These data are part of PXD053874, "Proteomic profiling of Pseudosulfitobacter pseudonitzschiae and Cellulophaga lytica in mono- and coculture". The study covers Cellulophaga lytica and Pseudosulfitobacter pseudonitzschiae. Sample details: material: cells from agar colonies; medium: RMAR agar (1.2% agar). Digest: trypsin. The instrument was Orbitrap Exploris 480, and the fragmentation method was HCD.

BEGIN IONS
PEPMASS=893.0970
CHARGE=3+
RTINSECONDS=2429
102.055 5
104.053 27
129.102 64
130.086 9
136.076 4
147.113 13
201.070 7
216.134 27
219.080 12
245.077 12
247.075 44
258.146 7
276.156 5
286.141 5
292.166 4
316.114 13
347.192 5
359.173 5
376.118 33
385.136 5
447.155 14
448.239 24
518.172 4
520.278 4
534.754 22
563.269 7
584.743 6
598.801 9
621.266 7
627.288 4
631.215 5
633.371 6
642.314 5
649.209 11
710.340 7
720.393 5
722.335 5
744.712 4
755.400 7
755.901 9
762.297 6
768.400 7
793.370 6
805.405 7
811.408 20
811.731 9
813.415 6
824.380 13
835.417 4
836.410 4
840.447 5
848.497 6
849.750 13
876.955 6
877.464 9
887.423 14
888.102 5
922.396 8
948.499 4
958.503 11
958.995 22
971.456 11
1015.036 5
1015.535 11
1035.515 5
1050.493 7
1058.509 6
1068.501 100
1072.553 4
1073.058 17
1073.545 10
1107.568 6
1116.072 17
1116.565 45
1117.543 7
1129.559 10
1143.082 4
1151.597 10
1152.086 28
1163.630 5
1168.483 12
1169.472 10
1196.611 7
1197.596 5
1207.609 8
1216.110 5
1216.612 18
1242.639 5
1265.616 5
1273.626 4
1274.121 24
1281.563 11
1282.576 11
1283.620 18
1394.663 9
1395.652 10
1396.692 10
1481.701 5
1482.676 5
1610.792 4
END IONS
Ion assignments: 147.113 [y(1) +K], 276.156 [y(2) +E], 347.192 [y(3) +A], 448.239 [y(4) +T], 563.269 [y(5) +D], 710.340 [y(6) +F], 824.380 [y(7) +N], 971.456 [y(8) +F], 1068.501 [y(9) +P], 534.754 [y(9) 2+], 1196.611 [y(10) +K], 598.801 [y(10) 2+], 1283.620 [y(11) +S], 642.314 [y(11) 2+], 1396.692 [y(12) +L], 755.400 [y(13) 2+ +I], 876.955 [y(15) 2+ +KD], 958.503 [y(16) 2+ +Y], 1015.036 [y(17) 2+ +I], 1072.553 [y(18) 2+ +D], 1116.072 [y(19) 2+ +S], 1151.597 [y(20) 2+ +A], 1216.110 [y(21) 2+ +E], 1273.626 [y(22) 2+ +D], 247.075 [b(2) +MD], 376.118 [b(3) +E], 447.155 [b(4) +A], 649.209 [b(6) +SD], 762.297 [b(7) +I], 1168.483 [b(10) +YKD], 584.743 [b(10) 2+], 1281.563 [b(11) +I], 1394.663 [b(12) +L], 1481.701 [b(13) +S], 805.405 [b(14) 2+ +K], 129.102 [y(1)-H2O], 130.086 [y(1)-NH3], 258.146 [y(2)-H2O], 1050.493 [y(9)-H2O], 1265.616 [y(11)-H2O], 1107.568 [y(19)-NH3 2+], 1143.082 [y(20)-NH3 2+], 1207.609 [y(21)-NH3 2+], 631.215 [b(6)-H2O], 219.080 [a(2)], 887.423 [p-NH3 3+], 216.134 [int(SK)], 245.077 [int(DE)], 292.166 [int(YK)], 316.114 [int(DEA)], 359.173 [int(PFN)], 520.278 [int(DIYK)], 621.266 [int(PFNFD)], 102.055 [immonium E], 104.053 [immonium M], 136.076 [immonium Y], 755.901 [y(13) 2+ isotope], 877.464 [y(15) 2+ isotope], 1015.535 [y(17) 2+ isotope], 1282.576 [b(11) isotope]
Putative peptide: MDEASDIYKDILSKPFNFDTAEK - 99%
Chemical formula: C119H181N27O41S
Calculated mass: 2676.2629 Da
Precursor mass error: +2.3 ppm
Cleavages seen: 21 of 22
Taxon: Cellulophaga lytica
Observed mass: 2676.269 Da